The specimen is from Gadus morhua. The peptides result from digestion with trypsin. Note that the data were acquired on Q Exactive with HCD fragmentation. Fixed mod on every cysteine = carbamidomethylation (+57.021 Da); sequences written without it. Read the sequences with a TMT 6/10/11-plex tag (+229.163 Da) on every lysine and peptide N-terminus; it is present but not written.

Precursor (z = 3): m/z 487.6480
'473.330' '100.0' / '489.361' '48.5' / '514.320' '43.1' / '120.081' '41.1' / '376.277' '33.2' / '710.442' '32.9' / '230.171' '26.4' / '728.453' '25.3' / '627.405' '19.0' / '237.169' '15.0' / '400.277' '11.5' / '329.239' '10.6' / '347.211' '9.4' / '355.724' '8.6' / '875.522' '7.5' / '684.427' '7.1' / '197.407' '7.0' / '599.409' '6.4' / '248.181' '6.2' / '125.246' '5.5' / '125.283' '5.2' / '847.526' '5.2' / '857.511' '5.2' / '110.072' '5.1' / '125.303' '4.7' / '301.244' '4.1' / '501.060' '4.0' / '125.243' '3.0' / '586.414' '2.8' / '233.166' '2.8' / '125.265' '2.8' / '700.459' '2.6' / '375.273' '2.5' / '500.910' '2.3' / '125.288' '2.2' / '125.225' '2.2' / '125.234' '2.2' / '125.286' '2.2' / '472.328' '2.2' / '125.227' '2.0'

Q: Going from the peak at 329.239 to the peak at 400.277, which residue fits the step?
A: That is a gap of 71.038, so it matches alanine (A) (residue mass 71.037).

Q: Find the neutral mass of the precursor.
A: First m/z − 1.00728, then × 3: 1459.922 Da.

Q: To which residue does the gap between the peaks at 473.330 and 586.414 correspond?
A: The distance between the peaks is 113.084, which fits the residue mass of leucine or isoleucine (L/I), 113.084.

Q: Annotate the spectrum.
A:
- 376.277: y1
- 473.330: y2
- 237.169: y2++
- 586.414: y3
- 329.239: b1
- 400.277: b2
- 514.320: b3
- 627.405: b4
- 728.453: b5
- 875.522: b6
- 710.442: b5-H2O
- 857.511: b6-H2O
- 301.244: a1
- 599.409: a4
- 700.459: a5
- 847.526: a6
- 120.081: Imm-F
- 230.171: whole tag

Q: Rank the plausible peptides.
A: VANLTFIPK [99%]